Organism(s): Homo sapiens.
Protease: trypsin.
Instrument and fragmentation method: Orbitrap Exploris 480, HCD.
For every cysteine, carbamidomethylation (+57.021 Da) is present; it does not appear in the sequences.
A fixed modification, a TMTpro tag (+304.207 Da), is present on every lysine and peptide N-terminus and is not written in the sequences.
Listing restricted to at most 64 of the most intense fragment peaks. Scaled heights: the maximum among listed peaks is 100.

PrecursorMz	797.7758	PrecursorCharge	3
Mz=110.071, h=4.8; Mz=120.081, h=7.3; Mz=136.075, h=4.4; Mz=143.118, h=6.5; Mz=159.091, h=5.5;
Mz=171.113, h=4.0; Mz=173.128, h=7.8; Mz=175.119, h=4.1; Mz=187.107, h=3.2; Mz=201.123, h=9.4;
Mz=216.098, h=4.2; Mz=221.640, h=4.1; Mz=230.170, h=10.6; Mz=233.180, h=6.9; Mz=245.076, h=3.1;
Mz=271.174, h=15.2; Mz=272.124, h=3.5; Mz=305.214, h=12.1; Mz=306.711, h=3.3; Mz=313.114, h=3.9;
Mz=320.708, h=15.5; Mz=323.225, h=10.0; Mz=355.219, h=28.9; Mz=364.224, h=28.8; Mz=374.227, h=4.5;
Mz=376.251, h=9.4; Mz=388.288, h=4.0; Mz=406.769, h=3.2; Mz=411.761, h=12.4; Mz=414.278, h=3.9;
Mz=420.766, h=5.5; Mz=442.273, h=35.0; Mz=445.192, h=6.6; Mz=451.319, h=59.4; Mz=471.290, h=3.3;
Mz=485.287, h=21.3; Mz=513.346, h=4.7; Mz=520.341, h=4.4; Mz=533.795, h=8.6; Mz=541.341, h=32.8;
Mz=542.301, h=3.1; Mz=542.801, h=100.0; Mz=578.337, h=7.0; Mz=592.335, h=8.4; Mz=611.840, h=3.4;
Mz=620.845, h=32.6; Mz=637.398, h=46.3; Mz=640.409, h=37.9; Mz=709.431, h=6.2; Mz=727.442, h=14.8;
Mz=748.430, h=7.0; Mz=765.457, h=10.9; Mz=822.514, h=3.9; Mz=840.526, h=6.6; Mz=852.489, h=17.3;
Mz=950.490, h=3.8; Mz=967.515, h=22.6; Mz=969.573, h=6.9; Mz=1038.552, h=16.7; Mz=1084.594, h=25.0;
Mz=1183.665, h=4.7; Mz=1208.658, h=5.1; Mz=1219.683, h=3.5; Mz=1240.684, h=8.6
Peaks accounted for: 451.319 (y1 +K), 637.398 (y2 +W), 765.457 (y3 +Q), 852.489 (y4 +S), 967.515 (y5 +D), 1038.552 (y6 +A), 1208.658 (y8 +GL), 442.273 (b1 +H), 221.640 (b1^2), 541.341 (b2 +V), 271.174 (b2^2), 640.409 (b3 +V), 320.708 (b3^2), 727.442 (b4 +S), 364.224 (b4^2), 840.526 (b5 +L), 420.766 (b5^2), 969.573 (b6 +E), 485.287 (b6^2), 1084.594 (b7 +D), 542.801 (b7^2), 1183.665 (b8 +V), 592.335 (b8^2), 1240.684 (b9 +G), 620.845 (b9^2), 748.430 (y3-17), 950.490 (y5-17), 709.431 (b4-18), 355.219 (b4-18^2), 822.514 (b5-18), 411.761 (b5-18^2), 533.795 (b7-18^2), 611.840 (b9-18^2), 414.278 (a1), 513.346 (a2), 143.118 (internal-GL-28), 171.113 (internal-GL), 173.128 (internal-SL-28), 187.107 (internal-VS), 201.123 (internal-SL), 216.098 (internal-SQ), 245.076 (internal-ED), 272.124 (internal-DVG), 445.192 (internal-SLED), 110.071 (H immonium), 159.091 (W immonium), 305.214 (intact tag)
Proposed sequence: HVVSLEDVGLADSQWK
Probability correct: 99%
Molecular formula: C95[13C]14H173N23[15N]4O32 | Error: -1.5 ppm | Matched intensity: 89% | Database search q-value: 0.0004 | From protein: Thrombospondin-2 (THBS2, P35442) | Position in protein: 135-150